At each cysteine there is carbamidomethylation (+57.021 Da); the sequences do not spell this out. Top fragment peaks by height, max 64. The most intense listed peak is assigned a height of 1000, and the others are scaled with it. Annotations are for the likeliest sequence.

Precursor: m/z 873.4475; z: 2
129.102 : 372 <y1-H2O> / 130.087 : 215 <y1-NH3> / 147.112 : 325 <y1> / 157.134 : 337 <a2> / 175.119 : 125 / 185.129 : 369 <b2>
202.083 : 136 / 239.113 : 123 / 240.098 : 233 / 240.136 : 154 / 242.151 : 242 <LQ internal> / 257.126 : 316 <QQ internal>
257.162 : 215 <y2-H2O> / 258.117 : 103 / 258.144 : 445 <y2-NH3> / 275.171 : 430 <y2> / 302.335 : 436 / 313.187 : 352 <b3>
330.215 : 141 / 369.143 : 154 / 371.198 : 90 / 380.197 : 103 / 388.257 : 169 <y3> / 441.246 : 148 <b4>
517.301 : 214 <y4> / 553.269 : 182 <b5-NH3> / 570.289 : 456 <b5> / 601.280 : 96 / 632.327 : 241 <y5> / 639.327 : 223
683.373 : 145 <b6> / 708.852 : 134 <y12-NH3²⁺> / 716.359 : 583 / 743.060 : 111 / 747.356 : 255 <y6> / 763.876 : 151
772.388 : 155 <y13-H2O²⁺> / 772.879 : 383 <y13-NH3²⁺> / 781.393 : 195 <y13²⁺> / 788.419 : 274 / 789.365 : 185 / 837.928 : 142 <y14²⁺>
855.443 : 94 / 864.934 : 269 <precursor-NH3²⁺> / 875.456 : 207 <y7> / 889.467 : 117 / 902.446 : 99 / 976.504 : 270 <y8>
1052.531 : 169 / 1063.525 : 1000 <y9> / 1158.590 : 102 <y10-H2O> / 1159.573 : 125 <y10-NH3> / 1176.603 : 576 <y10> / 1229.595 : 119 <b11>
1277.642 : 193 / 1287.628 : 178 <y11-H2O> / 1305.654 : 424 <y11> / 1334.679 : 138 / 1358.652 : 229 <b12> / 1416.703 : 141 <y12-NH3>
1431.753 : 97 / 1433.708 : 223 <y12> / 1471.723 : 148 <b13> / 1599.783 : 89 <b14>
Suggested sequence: ALQQEISTKDDEIQK
ID confidence: almost certain
PTMs: none; Precursor mass error: -2.2 ppm; Residues the ladder does not order: none

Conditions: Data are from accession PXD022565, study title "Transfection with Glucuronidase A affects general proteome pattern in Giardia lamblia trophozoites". Derived from Giardia duodenalis assemblage B. Conditions of this sample: strain: WBC6; material: trophozoites; genotype: wild type (untransfected); medium: modified TYI-S-33. The protease here was trypsin. Instrument used: Q Exactive HF. Fragmentation used: HCD.